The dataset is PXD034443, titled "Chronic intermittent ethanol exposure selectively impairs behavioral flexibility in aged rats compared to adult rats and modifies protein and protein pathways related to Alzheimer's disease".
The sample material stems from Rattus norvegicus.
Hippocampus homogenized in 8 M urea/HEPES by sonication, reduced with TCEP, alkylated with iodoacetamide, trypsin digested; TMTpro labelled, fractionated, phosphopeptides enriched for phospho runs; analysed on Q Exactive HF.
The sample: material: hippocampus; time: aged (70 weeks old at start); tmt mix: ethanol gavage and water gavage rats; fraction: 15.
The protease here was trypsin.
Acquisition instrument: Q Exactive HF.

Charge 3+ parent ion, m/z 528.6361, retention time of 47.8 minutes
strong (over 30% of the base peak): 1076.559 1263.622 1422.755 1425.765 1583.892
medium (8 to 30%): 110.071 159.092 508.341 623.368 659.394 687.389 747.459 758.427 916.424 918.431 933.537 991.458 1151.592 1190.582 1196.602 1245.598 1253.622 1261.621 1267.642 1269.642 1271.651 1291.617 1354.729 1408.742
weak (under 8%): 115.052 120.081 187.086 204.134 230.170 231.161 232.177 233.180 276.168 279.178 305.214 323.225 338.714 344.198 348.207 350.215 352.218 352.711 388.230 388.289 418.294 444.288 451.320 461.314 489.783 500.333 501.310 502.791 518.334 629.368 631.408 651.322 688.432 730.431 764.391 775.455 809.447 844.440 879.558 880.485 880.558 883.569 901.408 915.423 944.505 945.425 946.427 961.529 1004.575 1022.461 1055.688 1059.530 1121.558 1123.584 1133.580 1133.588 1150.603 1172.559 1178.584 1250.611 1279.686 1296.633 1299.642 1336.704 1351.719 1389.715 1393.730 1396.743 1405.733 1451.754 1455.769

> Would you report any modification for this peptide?
Yes. Modification list: a TMTpro tag on the N-terminus and a TMTpro tag on K8.

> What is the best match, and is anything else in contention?
[+304.2071]-RGWAWDGK[+304.2071]
Conf.: 0.99
Close rivals: none

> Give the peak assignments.
  159.092 immonium W
  231.161 b1^2
  305.214 whole tag
  344.198 b3-17^2
  352.711 b3^2
  388.230 b4^2
  451.320 y1
  461.314 b1
  501.310 b2-17
  508.341 y2
  518.334 b2
  623.368 y3
  687.389 b3-17
  747.459 a4
  758.427 b4-17
  775.455 b4
  809.447 y4
  880.485 y5
  933.537 a5
  944.505 b5-17
  961.529 b5
  1059.530 b6-17
  1076.559 b6
  1123.584 y7
  1133.580 b7
  1583.892 parent